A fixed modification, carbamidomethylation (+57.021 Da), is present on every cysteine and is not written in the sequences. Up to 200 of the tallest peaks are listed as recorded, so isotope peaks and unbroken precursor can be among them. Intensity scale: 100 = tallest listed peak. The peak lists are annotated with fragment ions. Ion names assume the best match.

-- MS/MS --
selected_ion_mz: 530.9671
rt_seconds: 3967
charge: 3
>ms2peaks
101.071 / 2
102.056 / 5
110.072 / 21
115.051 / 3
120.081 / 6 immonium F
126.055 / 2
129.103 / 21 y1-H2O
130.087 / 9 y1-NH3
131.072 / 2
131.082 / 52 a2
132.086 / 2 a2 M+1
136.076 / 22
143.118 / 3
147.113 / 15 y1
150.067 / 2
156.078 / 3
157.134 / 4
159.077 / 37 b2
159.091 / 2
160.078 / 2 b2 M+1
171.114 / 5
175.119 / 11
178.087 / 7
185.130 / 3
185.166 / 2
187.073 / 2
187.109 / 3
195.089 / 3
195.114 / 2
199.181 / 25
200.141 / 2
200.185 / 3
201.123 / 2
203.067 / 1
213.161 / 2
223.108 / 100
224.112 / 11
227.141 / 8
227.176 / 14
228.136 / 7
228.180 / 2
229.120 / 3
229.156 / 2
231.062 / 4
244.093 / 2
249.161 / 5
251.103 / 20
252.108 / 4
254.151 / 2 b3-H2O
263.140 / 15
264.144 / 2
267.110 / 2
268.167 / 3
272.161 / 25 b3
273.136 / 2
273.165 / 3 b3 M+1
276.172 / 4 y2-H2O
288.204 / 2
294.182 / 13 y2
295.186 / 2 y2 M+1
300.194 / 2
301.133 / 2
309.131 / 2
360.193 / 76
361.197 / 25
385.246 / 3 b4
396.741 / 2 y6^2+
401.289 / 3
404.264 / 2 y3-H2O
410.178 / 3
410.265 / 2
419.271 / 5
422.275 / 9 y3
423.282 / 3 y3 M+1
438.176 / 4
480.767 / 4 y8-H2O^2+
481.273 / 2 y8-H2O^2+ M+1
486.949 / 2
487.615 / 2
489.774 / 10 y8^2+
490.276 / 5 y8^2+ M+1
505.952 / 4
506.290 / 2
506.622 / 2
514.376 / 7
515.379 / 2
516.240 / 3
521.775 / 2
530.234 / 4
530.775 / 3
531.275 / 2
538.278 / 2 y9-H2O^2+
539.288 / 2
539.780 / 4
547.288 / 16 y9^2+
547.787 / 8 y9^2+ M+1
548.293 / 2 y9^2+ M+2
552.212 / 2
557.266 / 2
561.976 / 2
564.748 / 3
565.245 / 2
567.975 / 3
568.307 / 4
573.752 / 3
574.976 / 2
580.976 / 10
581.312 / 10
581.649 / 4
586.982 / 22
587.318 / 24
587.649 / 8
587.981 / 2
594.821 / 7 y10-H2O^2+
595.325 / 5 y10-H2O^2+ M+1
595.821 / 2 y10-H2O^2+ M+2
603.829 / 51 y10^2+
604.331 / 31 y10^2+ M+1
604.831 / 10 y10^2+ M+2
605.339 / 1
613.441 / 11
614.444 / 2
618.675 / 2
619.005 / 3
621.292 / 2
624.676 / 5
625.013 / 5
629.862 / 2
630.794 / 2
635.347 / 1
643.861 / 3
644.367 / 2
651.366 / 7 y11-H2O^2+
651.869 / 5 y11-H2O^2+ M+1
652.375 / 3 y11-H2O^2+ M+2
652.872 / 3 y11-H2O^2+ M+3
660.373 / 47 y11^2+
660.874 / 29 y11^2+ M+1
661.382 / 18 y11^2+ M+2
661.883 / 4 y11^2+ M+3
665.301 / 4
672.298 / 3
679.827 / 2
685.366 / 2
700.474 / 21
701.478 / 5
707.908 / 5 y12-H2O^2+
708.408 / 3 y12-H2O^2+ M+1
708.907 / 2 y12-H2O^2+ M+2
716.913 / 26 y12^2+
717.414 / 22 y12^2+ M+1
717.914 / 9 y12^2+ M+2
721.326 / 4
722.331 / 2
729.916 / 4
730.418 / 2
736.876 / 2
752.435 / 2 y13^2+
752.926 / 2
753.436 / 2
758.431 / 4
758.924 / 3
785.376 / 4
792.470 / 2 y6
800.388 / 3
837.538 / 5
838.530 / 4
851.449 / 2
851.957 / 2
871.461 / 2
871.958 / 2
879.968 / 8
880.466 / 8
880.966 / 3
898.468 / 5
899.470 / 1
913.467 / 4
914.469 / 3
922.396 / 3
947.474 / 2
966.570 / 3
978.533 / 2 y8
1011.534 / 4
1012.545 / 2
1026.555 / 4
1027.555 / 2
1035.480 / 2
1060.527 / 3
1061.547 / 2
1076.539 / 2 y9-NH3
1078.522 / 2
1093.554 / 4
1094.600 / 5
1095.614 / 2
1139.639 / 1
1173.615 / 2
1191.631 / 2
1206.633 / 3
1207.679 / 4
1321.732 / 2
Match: SALLLDADRVDKFK (almost certain)
Backbone bonds with an ion: 10 of 13
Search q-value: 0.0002
Organism: Marchantia polymorpha
Neutral mass: 1589.879 Da

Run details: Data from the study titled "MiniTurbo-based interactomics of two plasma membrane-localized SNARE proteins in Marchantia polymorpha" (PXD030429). Species sampled: Marchantia polymorpha. enzyme=trypsin. Spectra from Q Exactive, fragmentation method HCD.